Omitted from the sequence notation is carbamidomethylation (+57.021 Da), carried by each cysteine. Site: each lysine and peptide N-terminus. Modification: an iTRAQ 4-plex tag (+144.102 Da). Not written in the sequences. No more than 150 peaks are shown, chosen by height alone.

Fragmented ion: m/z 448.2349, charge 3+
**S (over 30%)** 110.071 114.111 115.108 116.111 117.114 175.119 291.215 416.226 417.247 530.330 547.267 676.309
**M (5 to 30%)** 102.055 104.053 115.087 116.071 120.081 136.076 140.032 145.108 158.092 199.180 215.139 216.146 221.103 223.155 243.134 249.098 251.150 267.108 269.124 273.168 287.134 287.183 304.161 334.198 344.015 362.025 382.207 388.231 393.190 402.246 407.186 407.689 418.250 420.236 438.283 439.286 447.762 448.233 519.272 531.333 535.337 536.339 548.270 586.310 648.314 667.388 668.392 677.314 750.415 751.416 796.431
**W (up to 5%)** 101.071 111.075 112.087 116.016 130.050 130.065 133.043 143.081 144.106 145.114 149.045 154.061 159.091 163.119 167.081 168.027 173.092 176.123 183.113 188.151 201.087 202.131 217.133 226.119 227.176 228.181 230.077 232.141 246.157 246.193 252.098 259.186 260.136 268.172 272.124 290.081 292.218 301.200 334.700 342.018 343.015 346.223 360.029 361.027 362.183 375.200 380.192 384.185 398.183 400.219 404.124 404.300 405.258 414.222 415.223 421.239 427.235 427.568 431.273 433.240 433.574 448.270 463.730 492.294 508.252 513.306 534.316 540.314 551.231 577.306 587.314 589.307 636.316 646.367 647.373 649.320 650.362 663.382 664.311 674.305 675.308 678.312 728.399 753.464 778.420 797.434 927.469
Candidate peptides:
#1 AAEMEHLLER - high, 99%
Chemical formula: C54[13C]3H95N16[15N]O18S | Theoretical neutral mass: 1341.6833 Da | Matched intensity: 68% | Cleavages seen: 9 of 9 | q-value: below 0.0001 | Taxon: Mus musculus | Observed mass: 1341.683 Da | Order not shown by the fragments: none
Explained peaks:
- imm. E, 102.06
- imm. M, 104.05
- imm. H, 110.07
- imm. H iso1, 111.08
- imm. R-NH3, 112.09
- tag reporter, 114.11
- tag reporter, 115.11
- tag reporter, 116.11
- tag reporter, 117.11
- tag ion, 145.11
- y1-NH3, 158.09
- internal AE-CO, 173.09
- y1, 175.12
- y1 iso1, 176.12
- a1, 188.15
- internal LL-CO, 199.18
- internal AE, 201.09
- internal LE-CO, 215.14
- b1, 216.15
- internal HL-CO, 223.16
- internal LL, 227.18
- internal LE, 243.13
- internal EH-H2O, 249.10
- internal HL, 251.15
- a2, 259.19
- internal EH, 267.11
- y2-NH3, 287.13
- b2, 287.18
- y2, 304.16
- y5(2+), 334.20
- y5(2+) iso1, 334.70
- internal EHL-H2O, 362.18
- internal EHL, 380.19
- a3, 388.23
- b6-H2O(2+), 398.18
- y3-NH3, 400.22
- b6(2+), 407.19
- b6(2+) iso1, 407.69
- b3, 416.23
- y3, 417.25
- y3 iso1, 418.25
- precursor(3+), 448.23
- b7(2+), 463.73
- y4-NH3, 513.31
- a4, 519.27
- y4, 530.33
- y4 iso1, 531.33
- b4, 547.27
- b4 iso1, 548.27
- a5, 648.31
- a5 iso1, 649.32
- y5-NH3, 650.36
- y5, 667.39
- y5 iso1, 668.39
- b5, 676.31
- b5 iso1, 677.31
- b5 iso2, 678.31
- y6-H2O, 778.42
- y6, 796.43
- y6 iso1, 797.43
- y7, 927.47

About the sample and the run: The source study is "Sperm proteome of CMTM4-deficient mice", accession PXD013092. The sample under study is from Mus musculus. Conditions of this sample: material: sperm; itraq mix: Cmtm4 knockout and wild type. The protease here was trypsin. Spectra from Q Exactive.